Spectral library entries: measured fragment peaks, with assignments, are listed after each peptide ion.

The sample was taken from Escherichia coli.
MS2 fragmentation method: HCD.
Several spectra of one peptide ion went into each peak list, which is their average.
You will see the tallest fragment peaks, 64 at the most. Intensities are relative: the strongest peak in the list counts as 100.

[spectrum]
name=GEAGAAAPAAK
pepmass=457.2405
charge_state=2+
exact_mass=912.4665
Product m/z    rel. int.      Annotation
101.071        7
102.055        11             immonium E
110.072        4
115.087        4              internal-AA-CO
124.039        9
129.102        12             y1-H2O
130.065        2
130.086        4              y1-NH3
136.076        2
141.066        39
141.102        3
143.082        4              internal-AA
147.113        9              y1
155.081        12
159.076        66             a2
170.045        3
170.060        4
175.119        3
185.092        2
185.129        7
186.087        3
187.071        100            b2
199.071        2
200.139        6              y2-H2O
201.087        4              internal-EA
202.082        2
212.103        7
213.087        8
218.150        18             y2
226.119        4
230.113        7              a3
240.098        4              b3-H2O
243.145        6
244.093        2
258.108        14             b3
258.143        4
269.125        2
270.108        3
283.140        4
283.177        3
284.125        6
289.187        4              y3
297.156        5
300.180        4              y7++
311.135        4
314.183        4
315.130        4              b4
329.182        3
341.146        4
342.178        5
355.161        2
368.196        3
368.232        4              y4-H2O
386.162        3
386.240        100            y4
412.254        4
439.274        12
440.258        3
448.238        3              precursor-H2O++
528.314        51             y6
581.306        3
599.351        23             y7
656.372        53             y8
727.410        39             y9
Confidence: very high, 99%